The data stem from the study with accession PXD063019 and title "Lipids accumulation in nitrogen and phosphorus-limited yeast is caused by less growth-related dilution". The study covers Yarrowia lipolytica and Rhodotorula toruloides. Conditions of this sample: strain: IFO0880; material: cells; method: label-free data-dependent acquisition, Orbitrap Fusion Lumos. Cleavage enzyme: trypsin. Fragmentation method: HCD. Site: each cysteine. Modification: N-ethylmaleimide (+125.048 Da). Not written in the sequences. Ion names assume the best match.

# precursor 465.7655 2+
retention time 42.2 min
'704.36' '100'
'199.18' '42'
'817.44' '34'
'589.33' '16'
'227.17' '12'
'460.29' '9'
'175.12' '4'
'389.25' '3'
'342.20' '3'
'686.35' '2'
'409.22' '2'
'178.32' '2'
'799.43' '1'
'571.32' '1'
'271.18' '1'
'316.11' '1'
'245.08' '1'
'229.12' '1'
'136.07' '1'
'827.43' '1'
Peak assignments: y1 175.12; a2 199.18; b2 227.17; internal LD 229.12; internal DE 245.08; y2-NH3 271.18; internal DEA 316.11; b3 342.20; y3 389.25; y7++ 409.22; y4 460.29; y5-H2O 571.32; y5 589.33; y6-H2O 686.35; y6 704.36; y7-H2O 799.43; y7 817.44
ID: ILDEATLR
Reliability: 99%
Formula: C40H71N11O14
Theoretical neutral mass: 929.5182 Da
Precursor mass error: -1.9 ppm
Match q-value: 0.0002
Observed mass: 929.516 Da